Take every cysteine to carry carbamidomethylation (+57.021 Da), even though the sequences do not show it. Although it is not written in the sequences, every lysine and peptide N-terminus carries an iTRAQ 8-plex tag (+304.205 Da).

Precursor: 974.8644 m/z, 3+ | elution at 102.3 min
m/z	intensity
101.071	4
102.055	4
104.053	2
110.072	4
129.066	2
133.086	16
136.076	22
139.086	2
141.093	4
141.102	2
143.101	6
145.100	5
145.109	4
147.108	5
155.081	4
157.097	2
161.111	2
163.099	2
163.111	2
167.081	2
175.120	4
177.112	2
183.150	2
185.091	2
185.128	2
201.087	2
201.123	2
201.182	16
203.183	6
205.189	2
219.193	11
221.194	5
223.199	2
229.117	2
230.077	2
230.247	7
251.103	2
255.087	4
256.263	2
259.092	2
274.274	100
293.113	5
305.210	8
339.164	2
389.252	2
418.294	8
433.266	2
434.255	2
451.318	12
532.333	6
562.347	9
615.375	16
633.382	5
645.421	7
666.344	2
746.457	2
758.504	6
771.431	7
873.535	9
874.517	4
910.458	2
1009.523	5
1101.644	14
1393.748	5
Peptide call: LNLLDLDYELAEQLDNIAE[-18.0106]K [high]
Modifications: dehydration on E19 | Elemental formula: C117[13C]14H212N30[15N]2O42 | Error: -4.6 ppm | Cleavages seen: 11 of 19 | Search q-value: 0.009 | Measured neutral mass: 2921.571 Da | Residues whose order the peaks leave open: L6-D7, Y8-E9, L10-N16
Labelled peaks:
101.071	4	imm. Q
102.055	4	imm. E
104.053	2	unknown
110.072	4	unknown
129.066	2	unknown
133.086	16	unknown
136.076	22	imm. Y
139.086	2	unknown
141.093	4	unknown
141.102	2	unknown
143.101	6	unknown
145.100	5	unknown
145.109	4	unknown
147.108	5	unknown
155.081	4	unknown
157.097	2	unknown
161.111	2	unknown
163.099	2	unknown
163.111	2	unknown
167.081	2	unknown
175.120	4	unknown
177.112	2	unknown
183.150	2	unknown
185.091	2	unknown
185.128	2	unknown
201.087	2	unknown
201.123	2	unknown
201.182	16	unknown
203.183	6	unknown
205.189	2	unknown
219.193	11	unknown
221.194	5	unknown
223.199	2	unknown
229.117	2	unknown
230.077	2	unknown
230.247	7	unknown
251.103	2	unknown
255.087	4	unknown
256.263	2	unknown
259.092	2	unknown
274.274	100	unknown
293.113	5	unknown
305.210	8	intact tag
339.164	2	unknown
389.252	2	unknown
418.294	8	b1
433.266	2	unknown
434.255	2	unknown
451.318	12	y1
532.333	6	b2
562.347	9	y2
615.375	16	y3-H2O
633.382	5	y3
645.421	7	b3
666.344	2	unknown
746.457	2	y4
758.504	6	b4
771.431	7	unknown
873.535	9	b5
874.517	4	unknown
910.458	2	unknown
1009.523	5	unknown
1101.644	14	b7
1393.748	5	b9

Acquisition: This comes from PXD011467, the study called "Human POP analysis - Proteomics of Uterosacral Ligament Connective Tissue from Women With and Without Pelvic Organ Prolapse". The biological source of the sample is Homo sapiens. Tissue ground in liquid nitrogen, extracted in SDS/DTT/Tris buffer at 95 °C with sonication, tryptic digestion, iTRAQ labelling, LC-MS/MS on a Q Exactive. Sample conditions: material: uterosacral ligament connective tissue. Protease: trypsin. The peptides were measured on Q Exactive.